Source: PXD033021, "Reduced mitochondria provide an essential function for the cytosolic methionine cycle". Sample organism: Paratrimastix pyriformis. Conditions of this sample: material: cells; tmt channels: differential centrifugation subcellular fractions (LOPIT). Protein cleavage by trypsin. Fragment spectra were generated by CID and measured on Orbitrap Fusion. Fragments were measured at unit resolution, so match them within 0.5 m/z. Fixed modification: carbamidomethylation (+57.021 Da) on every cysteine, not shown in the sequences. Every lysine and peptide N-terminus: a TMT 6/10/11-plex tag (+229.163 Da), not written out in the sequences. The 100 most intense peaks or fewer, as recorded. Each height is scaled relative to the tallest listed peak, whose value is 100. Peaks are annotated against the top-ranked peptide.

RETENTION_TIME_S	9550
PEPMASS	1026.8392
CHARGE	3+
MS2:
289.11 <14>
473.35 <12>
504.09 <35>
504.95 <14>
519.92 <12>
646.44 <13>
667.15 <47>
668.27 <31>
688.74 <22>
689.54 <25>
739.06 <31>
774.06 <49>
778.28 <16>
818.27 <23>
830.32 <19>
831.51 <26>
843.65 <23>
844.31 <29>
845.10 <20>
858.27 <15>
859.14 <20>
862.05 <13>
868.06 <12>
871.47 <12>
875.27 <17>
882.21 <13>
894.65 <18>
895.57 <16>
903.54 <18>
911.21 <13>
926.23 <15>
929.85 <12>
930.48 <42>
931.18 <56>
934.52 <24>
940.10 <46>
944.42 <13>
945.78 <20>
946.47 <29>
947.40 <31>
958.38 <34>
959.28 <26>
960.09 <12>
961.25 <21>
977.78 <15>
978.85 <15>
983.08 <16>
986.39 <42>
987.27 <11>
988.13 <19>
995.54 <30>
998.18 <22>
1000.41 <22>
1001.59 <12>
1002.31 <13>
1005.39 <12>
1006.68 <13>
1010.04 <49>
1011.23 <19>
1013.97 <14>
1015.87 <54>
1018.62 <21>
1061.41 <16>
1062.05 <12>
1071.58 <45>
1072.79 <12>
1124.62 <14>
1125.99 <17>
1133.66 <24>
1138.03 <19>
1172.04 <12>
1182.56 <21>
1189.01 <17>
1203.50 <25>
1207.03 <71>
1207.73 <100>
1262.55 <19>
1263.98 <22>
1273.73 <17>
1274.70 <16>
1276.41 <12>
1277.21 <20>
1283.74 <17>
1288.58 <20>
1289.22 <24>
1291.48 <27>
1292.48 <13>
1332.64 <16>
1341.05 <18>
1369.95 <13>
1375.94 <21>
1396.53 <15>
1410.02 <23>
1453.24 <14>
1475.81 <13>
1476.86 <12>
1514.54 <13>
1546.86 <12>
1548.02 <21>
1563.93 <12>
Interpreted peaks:
ion	m/z
b19^2	1207.03
y6	667.15
y9	1071.58
b6	986.39
y5	504.09
y8	958.38
b16-H2O^2	995.54
y8 isotope	959.28
y7 or a5	830.32
b14^2	903.54
b17^2	1061.41
b5	858.27
y5 isotope	504.95
y3	289.11
b6 isotope	987.27
Top hit: NQCLLQFQDVASATAMLQYYSQGGR, fairly high
Formula: C130[13C]4H209N36[15N]O42S2
Monoisotopic mass: 3077.4902 Da
Precursor error: +1.8 ppm
Intensity explained: 20%
Protein match: Polypyrimidine tract-binding protein 3 (PAPYR_3350, A0ABQ8USK8)
Residues whose order the peaks leave open: N1-L5, F7-T14, A15-M16, Q18-Y19, S21-Q22, G23-R25